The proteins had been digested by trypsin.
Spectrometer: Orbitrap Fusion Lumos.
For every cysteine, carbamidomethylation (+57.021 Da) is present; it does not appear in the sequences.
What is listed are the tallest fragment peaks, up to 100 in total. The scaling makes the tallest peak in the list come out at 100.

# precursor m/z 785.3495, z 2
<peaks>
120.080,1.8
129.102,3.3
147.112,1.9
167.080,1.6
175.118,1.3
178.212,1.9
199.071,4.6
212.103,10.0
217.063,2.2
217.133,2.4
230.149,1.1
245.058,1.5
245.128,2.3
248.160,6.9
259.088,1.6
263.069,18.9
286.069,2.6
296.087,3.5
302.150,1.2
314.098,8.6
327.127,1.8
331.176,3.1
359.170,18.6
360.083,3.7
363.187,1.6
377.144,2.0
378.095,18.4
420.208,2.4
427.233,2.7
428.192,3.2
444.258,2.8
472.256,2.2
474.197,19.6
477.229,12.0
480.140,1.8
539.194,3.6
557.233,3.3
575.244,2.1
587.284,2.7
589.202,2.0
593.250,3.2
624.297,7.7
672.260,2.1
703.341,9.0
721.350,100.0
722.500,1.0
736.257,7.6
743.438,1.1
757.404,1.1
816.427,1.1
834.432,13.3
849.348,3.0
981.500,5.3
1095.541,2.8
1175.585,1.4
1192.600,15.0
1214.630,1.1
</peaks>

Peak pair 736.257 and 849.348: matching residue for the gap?
The residue matching the gap of 113.091 is leucine or isoleucine (L/I), residue mass 113.084.

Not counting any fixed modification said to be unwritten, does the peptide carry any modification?
Reportable modification: yes; oxidation on M1.

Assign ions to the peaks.
147.112 -> y1 +K | 248.160 -> y2 +T | 363.187 -> y3 +D | 420.208 -> y4 +G | 477.229 -> y5 +G | 624.297 -> y6 +F | 721.350 -> y7 +P | 834.432 -> y8 +I | 981.500 -> y9 +F | 1095.541 -> y10 +N | 1192.600 -> y11 +P | 263.069 -> b2 +M[+15.9949]D | 378.095 -> b3 +D | 736.257 -> b6 +PNF | 849.348 -> b7 +I | 129.102 -> y1-H2O | 230.149 -> y2-H2O | 703.341 -> y7-H2O | 816.427 -> y8-H2O | 199.071 -> b2-CH4SO | 245.058 -> b2-H2O | 314.098 -> b3-CH4SO | 360.083 -> b3-H2O | 672.260 -> b6-CH4SO | 212.103 -> PN internal | 217.133 -> PF-CO internal | 245.128 -> PF internal | 302.150 -> PFG internal | 327.127 -> DPN internal | 359.170 -> PNF internal | 377.144 -> FGGD internal | 472.256 -> PNFI internal | 474.197 -> DPNF internal | 575.244 -> PFGGDT internal | 120.080 -> immonium F

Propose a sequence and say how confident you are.
M[+15.9949]DDPNFIPFGGDTK (99%)

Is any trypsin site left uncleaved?
No, none.